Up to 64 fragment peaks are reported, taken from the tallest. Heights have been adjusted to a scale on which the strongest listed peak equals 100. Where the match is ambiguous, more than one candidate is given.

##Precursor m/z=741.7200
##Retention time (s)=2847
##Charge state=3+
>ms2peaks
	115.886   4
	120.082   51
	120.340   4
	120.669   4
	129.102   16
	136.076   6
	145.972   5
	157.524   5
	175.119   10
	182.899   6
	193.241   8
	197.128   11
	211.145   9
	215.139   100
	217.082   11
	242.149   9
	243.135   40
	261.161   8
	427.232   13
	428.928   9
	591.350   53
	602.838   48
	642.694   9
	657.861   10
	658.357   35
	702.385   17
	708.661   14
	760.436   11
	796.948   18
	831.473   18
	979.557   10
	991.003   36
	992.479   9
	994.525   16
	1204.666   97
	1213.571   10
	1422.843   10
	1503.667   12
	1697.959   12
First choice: LEGDSEFLQPLYAKEIQSR [0.90]
Calculated mass: 2222.1219 Da; Backbone bonds with an ion: 7 of 18; From protein: Delta-sarcoglycan (SGCD, Q92629); Residues: 78-96; Precursor neutral mass: 2222.138 Da; Order not fixed by the main ion series: L1-E2, G3-E6, F7-Q9, P10-L11, K14-S18
Peak annotations:
- 175.119: y1
- 760.436: y6
- 831.473: y7
- 994.525: y8
- 1204.666: y10
- 602.838: y10^2+
- 796.948: y13^2+
- 991.003: y17^2+
- 243.135: b2
- 657.861: y11-18^2+
- 658.357: y11-17^2+
- 215.139: a2
- 211.145: int(PL)
- 217.082: int(SE)
- 242.149: int(LQ)
- 261.161: int(FL)
- 702.385: int(PLYAKE)
- 120.082: immonium F
- 136.076: immonium Y

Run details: Organism of origin: Homo sapiens. Proteolytic enzyme: trypsin. Fragmentation | HCD.